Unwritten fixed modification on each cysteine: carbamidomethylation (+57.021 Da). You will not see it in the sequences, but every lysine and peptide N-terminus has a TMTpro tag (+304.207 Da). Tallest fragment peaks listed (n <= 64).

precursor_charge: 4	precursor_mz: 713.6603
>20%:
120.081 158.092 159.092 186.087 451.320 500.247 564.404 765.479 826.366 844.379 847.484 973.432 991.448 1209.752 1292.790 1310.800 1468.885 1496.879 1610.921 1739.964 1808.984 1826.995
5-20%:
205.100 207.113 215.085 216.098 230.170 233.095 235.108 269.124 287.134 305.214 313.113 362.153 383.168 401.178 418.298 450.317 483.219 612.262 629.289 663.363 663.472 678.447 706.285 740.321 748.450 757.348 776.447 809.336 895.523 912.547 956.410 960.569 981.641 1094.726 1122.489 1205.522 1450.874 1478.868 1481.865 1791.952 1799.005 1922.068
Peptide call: KLMLDTWNESIFSNIK
Posterior probability: 0.98
PTMs: only the fixed ones; Molecular formula: C112[13C]21H214N24[15N]6O35S; Monoisotopic mass: 2850.6135 Da; Precursor error: -0.5 ppm; Intensity explained: 64%; Bonds covered: 13 of 15; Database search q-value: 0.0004; Source protein: Cullin-5 (Cul5, Q9JJ31); Residues: 137-152; Neutral mass: 2850.612 Da; Order not fixed by the main ion series: K1-M3
Peak identities:
- y1, 451.32
- y2, 564.40
- y3, 678.45
- y4, 765.48
- y5, 912.55
- b3, 981.64
- b4, 1094.73
- b5, 1209.75
- b6, 1310.80
- b7, 1496.88
- b8, 1610.92
- b9, 1739.96
- b10, 1827.00
- y4-NH3, 748.45
- y5-NH3, 895.52
- b6-H2O, 1292.79
- b7-H2O, 1478.87
- b10-H2O, 1808.98
- b11-H2O, 1922.07
- a7, 1468.89
- a10, 1799.01
- internal-FS-CO, 207.11
- internal-FS, 235.11
- imm F, 120.08
- imm W, 159.09
- intact tag, 305.21

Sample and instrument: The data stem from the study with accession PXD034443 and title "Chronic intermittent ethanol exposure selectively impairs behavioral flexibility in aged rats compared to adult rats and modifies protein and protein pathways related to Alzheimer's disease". The sample was obtained from Rattus norvegicus. Sample details: material: hippocampus; time: young adult (8 weeks old at start); tmt mix: ethanol gavage and water gavage rats; fraction: 20. Digestion of the proteins employed trypsin. The experiment used Q Exactive HF as its mass spectrometer.